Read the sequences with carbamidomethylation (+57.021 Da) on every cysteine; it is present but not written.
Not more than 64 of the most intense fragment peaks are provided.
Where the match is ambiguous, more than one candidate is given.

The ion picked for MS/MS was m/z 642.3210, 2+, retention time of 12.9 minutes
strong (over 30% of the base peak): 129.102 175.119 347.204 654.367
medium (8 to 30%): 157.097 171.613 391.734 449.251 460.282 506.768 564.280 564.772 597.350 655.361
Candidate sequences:
1) GVDDDKGHITAR (99%)
Modified residues: none
Theoretical neutral mass: 1282.6266 Da
Precursor error: +0.7 ppm
Explained intensity: 88%
Bonds covered: 9 of 11
Protein's organism: Streptococcus pneumoniae
Assignments:
129.102	a2
157.097	b2
175.119	y1
347.204	y3
391.734	y7++
449.251	y8++
460.282	y4
506.768	y9++
564.280	y10++
597.350	y5
654.367	y6

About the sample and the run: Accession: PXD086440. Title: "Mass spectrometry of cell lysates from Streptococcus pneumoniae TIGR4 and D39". The study covers Streptococcus pneumoniae TIGR4 and Streptococcus pneumoniae D39. Sample details: strain: TIGR4; genotype: wild type; material: cell lysate; extract: size-exclusion fractions 4-5, >10 kDa, SDS-PAGE band. Proteolysis: trypsin. Tandem mass spectra were obtained on Q Exactive HF.